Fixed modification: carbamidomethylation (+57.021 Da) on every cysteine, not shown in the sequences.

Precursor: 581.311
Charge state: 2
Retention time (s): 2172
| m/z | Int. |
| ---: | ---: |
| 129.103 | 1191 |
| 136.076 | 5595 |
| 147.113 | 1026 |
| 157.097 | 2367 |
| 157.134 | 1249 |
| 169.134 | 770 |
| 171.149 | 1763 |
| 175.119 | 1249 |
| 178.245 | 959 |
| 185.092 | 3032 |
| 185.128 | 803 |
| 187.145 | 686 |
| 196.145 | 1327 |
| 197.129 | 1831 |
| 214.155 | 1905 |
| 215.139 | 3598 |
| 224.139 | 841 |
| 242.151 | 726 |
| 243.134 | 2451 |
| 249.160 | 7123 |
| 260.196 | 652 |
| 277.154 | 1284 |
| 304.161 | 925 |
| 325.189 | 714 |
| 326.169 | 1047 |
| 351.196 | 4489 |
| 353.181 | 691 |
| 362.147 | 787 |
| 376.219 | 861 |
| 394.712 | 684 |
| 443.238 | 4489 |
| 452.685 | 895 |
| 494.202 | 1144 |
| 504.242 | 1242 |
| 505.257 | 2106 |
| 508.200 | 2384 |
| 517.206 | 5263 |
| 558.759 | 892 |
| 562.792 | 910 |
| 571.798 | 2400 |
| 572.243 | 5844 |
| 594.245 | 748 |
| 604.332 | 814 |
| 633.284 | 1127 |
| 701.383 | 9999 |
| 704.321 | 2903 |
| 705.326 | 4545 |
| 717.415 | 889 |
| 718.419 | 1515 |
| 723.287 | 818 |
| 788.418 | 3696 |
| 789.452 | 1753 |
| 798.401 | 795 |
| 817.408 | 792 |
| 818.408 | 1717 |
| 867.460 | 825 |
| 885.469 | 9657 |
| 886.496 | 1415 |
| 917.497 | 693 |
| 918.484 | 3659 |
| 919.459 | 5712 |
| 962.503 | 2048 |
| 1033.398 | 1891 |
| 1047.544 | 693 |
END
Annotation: 147.113 y1 +K; 376.219 y4 +ATG; 505.257 y5 +E; 604.332 y6 +V; 701.383 y7 +P; 351.196 y7^2+; 788.418 y8 +S; 394.712 y8^2+; 885.469 y9 +P; 443.238 y9^2+; 277.154 b2 +YL; 129.103 y1-H2O; 867.460 y9-H2O; 249.160 a2; 326.169 int(PVE); 136.076 immonium Y
Possible sequences:
1. YLPSPVEATGK, probability 0.99
Modifications: none
Theoretical neutral mass: 1160.6077 Da
Share of listed intensity explained: 40%
Cleavages seen: 7 of 10
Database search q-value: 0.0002
Specificity: one end was not made by the enzyme

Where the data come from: The sample analysed here came from Moorella thermoacetica ATCC 39073. The sample: strain: ATCC 39073. Proteolysis: trypsin. Tandem mass spectra were obtained on Orbitrap Fusion Lumos by means of HCD fragmentation.